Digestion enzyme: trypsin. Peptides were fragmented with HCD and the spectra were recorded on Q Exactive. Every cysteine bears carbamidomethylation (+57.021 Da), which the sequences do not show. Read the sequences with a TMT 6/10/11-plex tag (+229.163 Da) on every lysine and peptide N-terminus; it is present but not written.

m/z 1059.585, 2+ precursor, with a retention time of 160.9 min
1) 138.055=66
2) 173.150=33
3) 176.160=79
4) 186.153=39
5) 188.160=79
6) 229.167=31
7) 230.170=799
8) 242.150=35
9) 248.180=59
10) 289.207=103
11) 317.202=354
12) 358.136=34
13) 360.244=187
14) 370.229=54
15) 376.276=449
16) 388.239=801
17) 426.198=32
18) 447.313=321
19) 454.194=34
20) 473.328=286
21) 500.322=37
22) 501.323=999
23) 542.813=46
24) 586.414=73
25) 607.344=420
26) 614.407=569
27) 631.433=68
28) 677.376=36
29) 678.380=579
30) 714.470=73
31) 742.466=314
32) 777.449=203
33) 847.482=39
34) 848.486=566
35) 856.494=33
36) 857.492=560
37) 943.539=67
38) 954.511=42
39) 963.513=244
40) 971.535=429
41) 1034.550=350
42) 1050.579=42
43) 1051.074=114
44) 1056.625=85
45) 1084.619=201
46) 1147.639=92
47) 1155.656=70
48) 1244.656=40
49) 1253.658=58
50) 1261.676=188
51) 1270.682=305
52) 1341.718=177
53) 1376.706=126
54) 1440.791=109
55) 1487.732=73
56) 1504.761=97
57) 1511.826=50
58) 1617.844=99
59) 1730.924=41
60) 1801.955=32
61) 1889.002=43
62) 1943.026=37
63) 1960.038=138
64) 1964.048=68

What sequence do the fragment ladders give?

The precursor ion (m/z 1059.585, charge 2+) has a neutral mass of 2117.155 Da.

y series | from C-terminus | start H2O + H+ (19.018):
y1 376.276: +357.258 = K(+229.16)
y2 447.313: +71.037 = A
y3 607.344: +160.031 = C(+57.02)
y4 678.380: +71.036 = A
y5 777.449: +99.069 = V
y6 848.486: +71.037 = A
y7 963.513: +115.027 = D
y8 1034.550: +71.037 = A
y9 1147.639: +113.089 = L/I
y10 1261.676: +114.037 = N
y11 1376.706: +115.030 = D
y12 1504.761: +128.055 = Q
y13 1617.844: +113.083 = L/I
y14 1730.924: +113.080 = L/I
y15 1801.955: +71.031 = A
Whole peptide (MH+) minus the last y ion: 316.21 = S with the terminal +229.16

Series: b; read from: N-terminus; start: a proton (1.007):
b1 317.202: +316.195 = S with the terminal +229.16
b2 388.239: +71.037 = A
b3 501.323: +113.084 = L/I
b4 614.407: +113.084 = L/I
b5 742.466: +128.059 = Q
b6 857.492: +115.026 = D
b7 971.535: +114.043 = N
b8 1084.619: +113.084 = L/I
b9 1155.656: +71.037 = A
b10 1270.682: +115.026 = D
b11 1341.718: +71.036 = A
b12 1440.791: +99.073 = V
b13 1511.826: +71.035 = A
How far from the last b ion to MH+ minus water? 588.33 = a gap, not read here

It matches SALLQDNIADAVACAK, which is 2117.156 Da by calculation. Note that the steps do not separate L from I.

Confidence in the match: 99%
Marked peaks:
501.323 b3
388.239 b2
230.170 tag ion
678.380 y4
614.407 b4
848.486 y6
857.492 b6
376.276 y1
971.535 b7
607.344 y3
317.202 b1
1034.550 y8
447.313 y2
742.466 b5
1270.682 b10
473.328 a3
963.513 y7
777.449 y5
1084.619 b8
1261.676 y10
360.244 a2
1341.718 b11
1376.706 y11
1051.074 parent-NH3++
1440.791 b12
289.207 a1
1617.844 y13
1504.761 y12
1147.639 y9
1056.625 a8
1487.732 y12-NH3
586.414 a4
714.470 a5
1155.656 b9
943.539 a7
1253.658 b10-NH3
370.229 b2-H2O
1511.826 b13
954.511 b7-NH3
1050.579 parent-H2O++
1730.924 y14
1244.656 y10-NH3
242.150 int(LQ)
358.136 int(QDN)
1801.955 y15